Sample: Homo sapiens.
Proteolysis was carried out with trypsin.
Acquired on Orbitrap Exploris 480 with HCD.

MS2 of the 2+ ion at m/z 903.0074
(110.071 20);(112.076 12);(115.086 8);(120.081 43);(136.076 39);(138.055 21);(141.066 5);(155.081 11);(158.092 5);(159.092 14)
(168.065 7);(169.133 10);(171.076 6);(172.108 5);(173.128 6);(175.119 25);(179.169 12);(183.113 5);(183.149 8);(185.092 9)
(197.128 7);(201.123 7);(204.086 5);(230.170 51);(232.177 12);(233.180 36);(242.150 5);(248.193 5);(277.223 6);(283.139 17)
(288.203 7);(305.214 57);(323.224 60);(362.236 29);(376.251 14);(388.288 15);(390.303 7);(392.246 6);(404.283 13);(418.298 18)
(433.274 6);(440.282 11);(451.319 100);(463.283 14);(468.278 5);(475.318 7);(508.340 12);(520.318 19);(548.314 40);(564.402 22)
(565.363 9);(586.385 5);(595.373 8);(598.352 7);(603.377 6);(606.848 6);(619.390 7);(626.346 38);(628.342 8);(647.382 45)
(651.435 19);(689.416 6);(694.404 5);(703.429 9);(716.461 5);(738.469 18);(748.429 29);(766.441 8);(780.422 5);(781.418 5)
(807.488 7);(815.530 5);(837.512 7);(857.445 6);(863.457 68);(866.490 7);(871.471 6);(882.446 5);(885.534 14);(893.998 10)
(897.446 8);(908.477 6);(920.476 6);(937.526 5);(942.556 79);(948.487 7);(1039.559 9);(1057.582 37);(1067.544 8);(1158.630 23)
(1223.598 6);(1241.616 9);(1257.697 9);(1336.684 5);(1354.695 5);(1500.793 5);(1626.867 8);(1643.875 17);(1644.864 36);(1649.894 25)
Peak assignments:
- imm(F), 120.081
- imm(W), 159.092
- VT-CO internal, 173.128
- VT-H2O internal, 183.113
- VT internal, 201.123
- tag ion, 305.214
- b1, 362.236
- y1, 451.319
- a2, 520.318
- b2, 548.314
- y2, 564.402
- a3, 619.390
- b3, 647.382
- y3, 651.435
- y4, 738.469
- b4, 748.429
- b5, 863.457
- y5, 885.534
- precursor-H2O++, 893.998
- b6, 920.476
- y6, 942.556
- y7, 1057.582
- b7, 1067.544
- y8, 1158.630
- b9-H2O, 1223.598
- b9, 1241.616
- y9, 1257.697
- b10-H2O, 1336.684
- b10, 1354.695
First choice: [TMTpro]-GWVTDGFSSLK[TMTpro] - 99%
PTMs: a TMTpro tag on the N-terminus and a TMTpro tag on K11; Molecular formula: C71[13C]14H131N15[15N]4O23; Calculated monoisotopic mass: 1804.0016 Da; From protein: Apolipoprotein C-III (APOC3, P02656); Precursor neutral mass: 1804.000 Da